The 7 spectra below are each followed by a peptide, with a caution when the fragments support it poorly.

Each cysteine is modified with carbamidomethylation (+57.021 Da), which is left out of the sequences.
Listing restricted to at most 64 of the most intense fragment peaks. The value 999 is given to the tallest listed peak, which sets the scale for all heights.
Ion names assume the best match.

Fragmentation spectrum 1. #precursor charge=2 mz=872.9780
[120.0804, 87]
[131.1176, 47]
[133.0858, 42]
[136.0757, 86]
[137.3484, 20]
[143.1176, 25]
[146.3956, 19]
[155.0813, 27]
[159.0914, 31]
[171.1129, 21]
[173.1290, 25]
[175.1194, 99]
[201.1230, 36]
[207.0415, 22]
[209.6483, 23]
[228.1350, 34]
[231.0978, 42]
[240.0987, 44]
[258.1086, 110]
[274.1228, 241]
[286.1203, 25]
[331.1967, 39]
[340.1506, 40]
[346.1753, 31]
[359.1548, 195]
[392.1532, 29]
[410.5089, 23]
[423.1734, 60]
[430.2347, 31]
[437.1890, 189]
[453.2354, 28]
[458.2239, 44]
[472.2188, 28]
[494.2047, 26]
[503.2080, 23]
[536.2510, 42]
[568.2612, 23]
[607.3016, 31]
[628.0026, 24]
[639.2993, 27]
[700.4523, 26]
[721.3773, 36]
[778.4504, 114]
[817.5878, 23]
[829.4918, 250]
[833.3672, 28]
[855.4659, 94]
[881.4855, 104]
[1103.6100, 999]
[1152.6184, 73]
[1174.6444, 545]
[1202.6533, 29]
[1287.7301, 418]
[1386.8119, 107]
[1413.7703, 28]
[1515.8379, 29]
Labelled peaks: 175.1194 -> y1 +R; 778.4504 -> y6; 1103.6100 -> y9 +PLD; 1174.6444 -> y10 +A; 1287.7301 -> y11 +L; 1386.8119 -> y12 +V; 231.0978 -> b2 +TE; 359.1548 -> b3 +Q; 458.2239 -> b4 +V; 721.3773 -> b7-H2O; 228.1350 -> int. QV; 240.0987 -> int. EQ-H2O; 258.1086 -> int. EQ; 136.0757 -> Imm-Y
Possible sequences:
- TEQVLAPLDELVYVR [firm, 99%]
Mass error: +0.4 ppm
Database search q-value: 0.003
Precursor neutral mass: 1743.941 Da
Residues whose order the peaks leave open: T1-E2, P7-D9, E10-V14

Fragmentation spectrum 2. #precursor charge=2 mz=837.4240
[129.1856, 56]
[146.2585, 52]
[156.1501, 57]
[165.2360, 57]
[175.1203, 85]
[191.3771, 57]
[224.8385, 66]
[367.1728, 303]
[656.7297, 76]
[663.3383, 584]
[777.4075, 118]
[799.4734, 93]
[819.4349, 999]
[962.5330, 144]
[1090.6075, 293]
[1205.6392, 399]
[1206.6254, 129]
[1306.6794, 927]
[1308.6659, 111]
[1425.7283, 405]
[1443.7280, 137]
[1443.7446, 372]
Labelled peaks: 175.1203 -> y1 +R; 799.4734 -> y7; 962.5330 -> y8 +Y; 1090.6075 -> y9 +Q; 1205.6392 -> y10 +D; 1306.6794 -> y11 +T; 1443.7280 -> y12 +H; 367.1728 -> b3 +TQH; 1425.7283 -> y12-H2O; 777.4075 -> y13-H2O^2
Possible sequences:
- TQHTDQYQNVAVLR selected as M+1 [firm, 99%]
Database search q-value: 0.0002
Precursor neutral mass: 1672.833 Da (M+1 peak)
Residues whose order the peaks leave open: T1-Q2, Q8-L13

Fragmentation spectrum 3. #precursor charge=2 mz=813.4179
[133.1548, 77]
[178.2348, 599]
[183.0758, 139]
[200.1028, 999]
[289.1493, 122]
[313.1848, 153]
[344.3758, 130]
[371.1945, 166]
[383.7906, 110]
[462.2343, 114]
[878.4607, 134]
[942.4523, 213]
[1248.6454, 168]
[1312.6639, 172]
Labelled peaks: 942.4523 -> y7; 1312.6639 -> y10 +EQI; 200.1028 -> b2 +AQ; 313.1848 -> b3 +I; 878.4607 -> y7-CH4SO; 1248.6454 -> y10-CH4SO; 183.0758 -> b2-NH3; 371.1945 -> int. QIE
Possible sequences:
- AQIEQIYEEM[Oxidation]VKK selected as M+1 [good, 85%]
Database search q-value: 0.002
Precursor neutral mass: 1624.821 Da (M+1 peak)
Residues whose order the peaks leave open: A1-Q2, E4-I6, Y7-K13

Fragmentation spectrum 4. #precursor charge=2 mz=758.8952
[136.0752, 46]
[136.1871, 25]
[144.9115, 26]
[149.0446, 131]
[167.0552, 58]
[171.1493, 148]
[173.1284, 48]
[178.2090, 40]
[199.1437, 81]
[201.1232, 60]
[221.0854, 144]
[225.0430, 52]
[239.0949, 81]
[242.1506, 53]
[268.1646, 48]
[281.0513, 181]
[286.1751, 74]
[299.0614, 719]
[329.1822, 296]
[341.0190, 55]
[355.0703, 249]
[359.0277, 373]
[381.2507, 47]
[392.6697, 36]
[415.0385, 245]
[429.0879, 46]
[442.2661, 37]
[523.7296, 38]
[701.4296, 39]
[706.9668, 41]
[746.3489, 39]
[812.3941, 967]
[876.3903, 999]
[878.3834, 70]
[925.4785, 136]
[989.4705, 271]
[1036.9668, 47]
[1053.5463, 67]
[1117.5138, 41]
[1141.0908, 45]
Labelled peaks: 876.3903 -> y8; 989.4705 -> y9 +L; 199.1437 -> b2 +VV; 286.1751 -> b3 +S; 925.4785 -> y9-CH4SO; 268.1646 -> b3-H2O; 381.2507 -> b4-H2O; 171.1493 -> a2; 329.1822 -> int. SLQ; 442.2661 -> int. SLQL
Possible sequences:
- VVSLQLPSGPSM[Oxidation]ER selected as M+1 [fair, 70%]
Precursor neutral mass: 1515.776 Da (M+1 peak)

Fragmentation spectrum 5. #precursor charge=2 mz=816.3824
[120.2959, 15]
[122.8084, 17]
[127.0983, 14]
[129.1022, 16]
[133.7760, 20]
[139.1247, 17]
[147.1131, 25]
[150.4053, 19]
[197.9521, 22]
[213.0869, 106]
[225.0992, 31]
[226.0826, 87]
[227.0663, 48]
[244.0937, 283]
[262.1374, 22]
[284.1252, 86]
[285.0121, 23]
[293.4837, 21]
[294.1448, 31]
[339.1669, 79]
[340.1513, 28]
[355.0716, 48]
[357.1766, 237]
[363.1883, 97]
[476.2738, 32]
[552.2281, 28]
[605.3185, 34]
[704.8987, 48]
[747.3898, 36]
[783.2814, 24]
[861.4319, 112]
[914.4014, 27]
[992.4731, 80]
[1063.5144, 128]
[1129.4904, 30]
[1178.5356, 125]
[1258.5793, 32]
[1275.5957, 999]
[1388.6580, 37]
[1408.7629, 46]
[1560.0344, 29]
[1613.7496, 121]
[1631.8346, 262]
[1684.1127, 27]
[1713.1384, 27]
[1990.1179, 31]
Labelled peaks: 147.1131 -> y1 +K; 262.1374 -> y2 +D; 363.1883 -> y3 +T; 476.2738 -> y4 +I; 605.3185 -> y5 +E; 747.3898 -> y7 +AA; 861.4319 -> y8 +N; 992.4731 -> y9 +M; 1063.5144 -> y10 +A; 1178.5356 -> y11 +N[Deamidated]; 1275.5957 -> y12 +P; 1388.6580 -> y13 +L; 244.0937 -> b2 +QD; 357.1766 -> b3 +L; 129.1022 -> y1-H2O; 1258.5793 -> y12-NH3; 226.0826 -> b2-H2O; 227.0663 -> b2-NH3; 339.1669 -> b3-H2O; 340.1513 -> b3-NH3; 552.2281 -> b5-NH3; 213.0869 -> int. PN[Deamidated]; 284.1252 -> int. PN[Deamidated]A
Possible sequences:
- QDLPN[Deamidated]AMNAAEITDK [firm, 99%]
Mass error: -0.4 ppm
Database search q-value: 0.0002
Precursor neutral mass: 1630.750 Da
Residues whose order the peaks leave open: Q1-D2

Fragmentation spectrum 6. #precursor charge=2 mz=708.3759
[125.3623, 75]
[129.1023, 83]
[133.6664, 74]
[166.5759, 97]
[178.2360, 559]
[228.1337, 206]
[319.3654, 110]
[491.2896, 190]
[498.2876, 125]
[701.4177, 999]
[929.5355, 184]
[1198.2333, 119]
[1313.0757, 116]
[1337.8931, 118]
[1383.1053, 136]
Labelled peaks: 491.2896 -> y4; 701.4177 -> y6 +PI; 929.5355 -> y8 +EV; 228.1337 -> b2 +IN; 129.1023 -> y1-H2O
Possible sequences:
- INEEEVPIKTDK selected as M+1 [good, 90%]
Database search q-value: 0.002
Precursor neutral mass: 1414.737 Da (M+1 peak)
Residues whose order the peaks leave open: I1-N2, E5-V6, P7-I8, K9-K12

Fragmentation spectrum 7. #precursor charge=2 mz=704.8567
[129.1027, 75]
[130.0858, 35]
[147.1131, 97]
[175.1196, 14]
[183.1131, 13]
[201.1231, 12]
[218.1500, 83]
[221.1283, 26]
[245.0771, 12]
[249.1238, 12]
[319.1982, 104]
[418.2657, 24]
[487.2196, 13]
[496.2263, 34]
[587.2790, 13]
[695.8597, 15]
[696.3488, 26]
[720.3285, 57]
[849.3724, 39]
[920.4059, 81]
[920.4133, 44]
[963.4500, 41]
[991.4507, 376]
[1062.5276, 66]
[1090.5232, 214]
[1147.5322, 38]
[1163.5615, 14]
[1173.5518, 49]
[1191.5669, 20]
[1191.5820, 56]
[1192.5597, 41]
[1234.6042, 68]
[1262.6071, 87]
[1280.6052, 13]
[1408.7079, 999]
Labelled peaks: 147.1131 -> y1 +K; 218.1500 -> y2 +A; 319.1982 -> y3 +T; 418.2657 -> y4 +V; 249.1238 -> b2 +TF; 720.3285 -> b6; 849.3724 -> b7 +E; 920.4133 -> b8 +A; 991.4507 -> b9 +A; 496.2263 -> b9^2; 1090.5232 -> b10 +V; 1191.5669 -> b11 +T; 1262.6071 -> b12 +A; 129.1027 -> y1-H2O; 130.0858 -> y1-NH3; 201.1231 -> y2-NH3; 487.2196 -> b9-H2O^2; 1173.5518 -> b11-H2O; 587.2790 -> b11-H2O^2; 221.1283 -> a2; 963.4500 -> a9; 1062.5276 -> a10; 1234.6042 -> a12; 695.8597 -> precursor-H2O^2; 696.3488 -> precursor-NH3^2; 1408.7079 -> precursor; 245.0771 -> int. ED
Possible sequences:
- TFAREDEAAVTAK [firm, 99%]
Mass error: -0.4 ppm
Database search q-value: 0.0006
Precursor neutral mass: 1407.699 Da
Residues whose order the peaks leave open: T1-F2, A3-D6

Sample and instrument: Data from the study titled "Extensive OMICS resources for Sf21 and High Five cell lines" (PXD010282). The study covers Spodoptera frugiperda and Trichoplusia ni. Peptides were produced with trypsin as the protease. Where isotope peaks gave a fragment's charge, it was converted to its singly charged m/z.